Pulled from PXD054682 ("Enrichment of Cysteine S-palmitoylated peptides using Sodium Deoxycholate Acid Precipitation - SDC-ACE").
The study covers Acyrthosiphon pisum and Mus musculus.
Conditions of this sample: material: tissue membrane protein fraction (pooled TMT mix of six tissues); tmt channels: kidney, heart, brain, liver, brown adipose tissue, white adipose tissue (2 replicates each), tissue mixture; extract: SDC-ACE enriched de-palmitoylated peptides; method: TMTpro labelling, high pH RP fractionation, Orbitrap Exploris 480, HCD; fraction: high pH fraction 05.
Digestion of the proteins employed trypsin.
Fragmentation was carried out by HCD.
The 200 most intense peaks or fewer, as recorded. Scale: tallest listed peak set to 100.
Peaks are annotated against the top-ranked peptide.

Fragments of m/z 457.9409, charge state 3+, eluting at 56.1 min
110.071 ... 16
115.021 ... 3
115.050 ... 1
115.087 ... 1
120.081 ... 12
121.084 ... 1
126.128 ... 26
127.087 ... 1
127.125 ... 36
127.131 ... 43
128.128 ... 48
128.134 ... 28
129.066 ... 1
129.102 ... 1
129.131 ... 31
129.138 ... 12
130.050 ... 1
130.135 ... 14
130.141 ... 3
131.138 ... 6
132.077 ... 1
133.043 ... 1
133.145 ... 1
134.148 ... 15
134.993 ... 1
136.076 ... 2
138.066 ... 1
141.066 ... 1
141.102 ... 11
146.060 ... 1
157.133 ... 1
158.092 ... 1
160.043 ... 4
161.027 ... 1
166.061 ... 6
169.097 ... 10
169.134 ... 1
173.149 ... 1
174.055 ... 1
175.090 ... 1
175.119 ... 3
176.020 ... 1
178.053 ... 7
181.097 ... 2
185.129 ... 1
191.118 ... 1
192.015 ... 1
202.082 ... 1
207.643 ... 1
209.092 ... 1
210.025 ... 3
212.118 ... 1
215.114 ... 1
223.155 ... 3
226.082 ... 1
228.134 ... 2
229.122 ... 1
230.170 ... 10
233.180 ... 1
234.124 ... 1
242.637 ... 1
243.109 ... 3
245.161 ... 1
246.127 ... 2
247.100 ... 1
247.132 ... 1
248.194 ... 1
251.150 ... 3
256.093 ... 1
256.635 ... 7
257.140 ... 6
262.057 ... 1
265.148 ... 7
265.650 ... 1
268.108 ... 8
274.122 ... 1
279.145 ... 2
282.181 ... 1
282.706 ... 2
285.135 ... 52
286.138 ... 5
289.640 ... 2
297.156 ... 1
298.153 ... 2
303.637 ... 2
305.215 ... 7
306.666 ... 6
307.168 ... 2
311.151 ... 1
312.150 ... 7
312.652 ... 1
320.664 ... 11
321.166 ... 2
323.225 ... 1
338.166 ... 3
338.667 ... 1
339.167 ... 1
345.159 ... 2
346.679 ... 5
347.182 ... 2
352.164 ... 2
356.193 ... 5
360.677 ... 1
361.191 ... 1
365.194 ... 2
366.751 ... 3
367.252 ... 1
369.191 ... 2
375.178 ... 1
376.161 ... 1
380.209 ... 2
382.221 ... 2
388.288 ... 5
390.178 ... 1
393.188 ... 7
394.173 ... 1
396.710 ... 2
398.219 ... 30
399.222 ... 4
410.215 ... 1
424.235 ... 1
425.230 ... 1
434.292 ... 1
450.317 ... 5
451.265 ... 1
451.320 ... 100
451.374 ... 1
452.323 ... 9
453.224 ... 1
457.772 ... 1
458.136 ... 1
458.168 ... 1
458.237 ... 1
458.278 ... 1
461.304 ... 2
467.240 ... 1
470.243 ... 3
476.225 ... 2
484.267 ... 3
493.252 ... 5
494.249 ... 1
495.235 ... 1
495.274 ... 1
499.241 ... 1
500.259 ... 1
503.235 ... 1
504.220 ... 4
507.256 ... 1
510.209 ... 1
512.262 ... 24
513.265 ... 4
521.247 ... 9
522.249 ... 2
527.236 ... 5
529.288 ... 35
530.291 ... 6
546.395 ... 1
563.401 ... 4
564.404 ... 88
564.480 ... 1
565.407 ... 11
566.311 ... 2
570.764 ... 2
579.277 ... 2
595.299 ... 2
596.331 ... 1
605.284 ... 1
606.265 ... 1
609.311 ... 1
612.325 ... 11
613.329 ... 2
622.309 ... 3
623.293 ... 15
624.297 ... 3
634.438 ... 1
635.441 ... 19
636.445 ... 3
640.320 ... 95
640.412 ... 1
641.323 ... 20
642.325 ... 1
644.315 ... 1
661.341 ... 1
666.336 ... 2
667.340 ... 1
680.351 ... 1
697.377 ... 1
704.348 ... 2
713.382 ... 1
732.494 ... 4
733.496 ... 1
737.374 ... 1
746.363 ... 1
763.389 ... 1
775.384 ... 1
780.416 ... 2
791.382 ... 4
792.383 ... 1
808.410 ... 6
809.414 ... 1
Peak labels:
110.071: imm(H)
120.081: imm(F)
121.084: imm(F) isotope
126.128: tag reporter
127.125: tag reporter
127.131: tag reporter
128.128: tag reporter
128.134: tag reporter
129.131: tag reporter
129.138: tag reporter
130.135: tag reporter
130.141: tag reporter
131.138: tag reporter
133.145: tag reporter
134.148: tag reporter
141.102: int. PA-CO
157.133: int. AL-CO
169.097: int. PA
185.129: int. AL
215.114: int. NQ-CO
223.155: int. HI-CO
228.134: int. IN
243.109: int. NQ
251.150: int. HI
256.635: b4++
257.140: a2
282.181: int. PAL
282.706: y2++
285.135: b2
286.138: b2 isotope
297.156: int. QPA
305.215: cleaved tag
312.150: b5-NH3++
312.652: b5-NH3++ isotope
320.664: b5++
321.166: b5++ isotope
356.193: int. INQ
360.677: b6-NH3++
365.194: int. HIN
366.751: y4++
367.252: y4++ isotope
369.191: b6++
380.209: b3-H2O
398.219: b3
399.222: b3 isotope
434.292: y1-NH3
451.320: y1
452.323: y1 isotope
484.267: a4
493.252: int. HINQ
494.249: b4-H2O
495.235: b4-NH3
512.262: b4
513.265: b4 isotope
546.395: y2-H2O
564.404: y2
565.407: y2 isotope
612.325: a5
613.329: a5 isotope
622.309: b5-H2O
623.293: b5-NH3
624.297: b5-NH3 isotope
635.441: y3
636.445: y3 isotope
640.320: b5
641.323: b5 isotope
642.325: b5 2nd isotope
732.494: y4
733.496: y4 isotope
737.374: b6
780.416: a7
791.382: b7-NH3
792.383: b7-NH3 isotope
808.410: b7
809.414: b7 isotope
Putative peptide: FHINQPALK[TMTpro], 0.99
Modified residues: a TMTpro tag on K9; Monoisotopic mass: 1370.7995 Da; Explained intensity: 78%; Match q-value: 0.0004; From protein: Outer mitochondrial transmembrane helix translocase (Atad1, Q9D5T0); Location: 255-263; Protein's organism: Mus musculus; Neutral mass: 1370.801 Da; Order taken from the database: F1-H2